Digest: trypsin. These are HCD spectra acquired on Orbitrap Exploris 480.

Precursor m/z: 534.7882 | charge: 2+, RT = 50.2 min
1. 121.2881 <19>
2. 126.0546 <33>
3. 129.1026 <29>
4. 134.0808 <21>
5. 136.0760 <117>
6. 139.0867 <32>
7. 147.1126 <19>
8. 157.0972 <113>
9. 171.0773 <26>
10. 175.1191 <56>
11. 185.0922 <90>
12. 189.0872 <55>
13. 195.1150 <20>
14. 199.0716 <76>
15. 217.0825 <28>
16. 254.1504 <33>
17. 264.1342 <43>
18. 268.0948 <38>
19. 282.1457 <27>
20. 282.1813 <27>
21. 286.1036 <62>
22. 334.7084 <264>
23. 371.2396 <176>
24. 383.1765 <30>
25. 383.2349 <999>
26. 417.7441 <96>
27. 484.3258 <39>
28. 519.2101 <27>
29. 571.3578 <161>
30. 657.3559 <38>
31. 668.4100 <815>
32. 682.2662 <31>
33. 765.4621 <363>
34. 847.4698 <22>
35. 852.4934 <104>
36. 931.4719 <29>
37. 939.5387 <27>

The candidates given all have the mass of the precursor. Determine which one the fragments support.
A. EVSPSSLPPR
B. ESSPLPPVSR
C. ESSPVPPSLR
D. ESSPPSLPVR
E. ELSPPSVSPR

Choose D, ESSPPSLPVR. Count the b and y ions that match: 2 for A, 8 for B, 8 for C, 10 for D and 2 for E.

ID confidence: 99%
Fragment matches: 175.1191 y1, 371.2396 y3, 484.3258 y4, 571.3578 y5, 668.4100 y6, 334.7084 y6++, 765.4621 y7, 383.2349 y7++, 852.4934 y8, 217.0825 b2, 417.7441 y8-H2O++, 199.0716 b2-H2O, 286.1036 b3-H2O, 189.0872 a2, 157.0972 internal SP-CO, 185.0922 internal SP, 195.1150 internal PP, 264.1342 internal SPP-H2O, 282.1457 internal SPP